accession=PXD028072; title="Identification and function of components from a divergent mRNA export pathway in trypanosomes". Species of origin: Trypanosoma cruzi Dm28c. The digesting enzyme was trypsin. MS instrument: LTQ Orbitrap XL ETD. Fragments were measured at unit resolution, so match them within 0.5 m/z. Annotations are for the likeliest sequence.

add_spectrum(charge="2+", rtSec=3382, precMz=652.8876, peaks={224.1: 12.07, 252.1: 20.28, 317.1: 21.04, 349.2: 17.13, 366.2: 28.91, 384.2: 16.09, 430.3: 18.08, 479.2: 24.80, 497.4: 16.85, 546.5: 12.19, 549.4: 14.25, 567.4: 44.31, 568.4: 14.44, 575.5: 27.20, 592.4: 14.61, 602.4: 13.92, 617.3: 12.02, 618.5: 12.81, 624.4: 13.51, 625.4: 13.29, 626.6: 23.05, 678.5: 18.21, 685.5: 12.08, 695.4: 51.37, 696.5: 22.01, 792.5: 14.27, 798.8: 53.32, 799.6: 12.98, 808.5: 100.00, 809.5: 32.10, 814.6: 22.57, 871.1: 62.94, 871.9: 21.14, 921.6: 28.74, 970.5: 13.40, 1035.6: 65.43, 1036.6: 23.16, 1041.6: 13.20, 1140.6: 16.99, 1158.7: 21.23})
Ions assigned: 252.1 b2-H2O; 317.1 y3; 366.2 b3-H2O; 384.2 b3; 430.3 y4; 479.2 b4-H2O; 497.4 b4; 567.4 y5; 568.4 y5 iso1; 575.5 y10++; 592.4 b5-H2O; 695.4 y6; 696.5 y6 iso1; 808.5 y7; 809.5 y7 iso1; 921.6 y8; 970.5 b8-H2O; 1035.6 y9; 1036.6 y9 iso1; 1041.6 b9-H2O; 1140.6 b10-H2O; 1158.7 b10
Sequence: (ac)-LNNLLQHIAVK - 0.85
Elemental formula: C59H101N17O16
Theoretical neutral mass: 1303.7612 Da
Precursor error: -0.4 ppm
Intensity explained: 64%
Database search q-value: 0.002
Protein: Phosphotransferase (TCDM_04644, V5BQ43)
Neutral mass: 1303.761 Da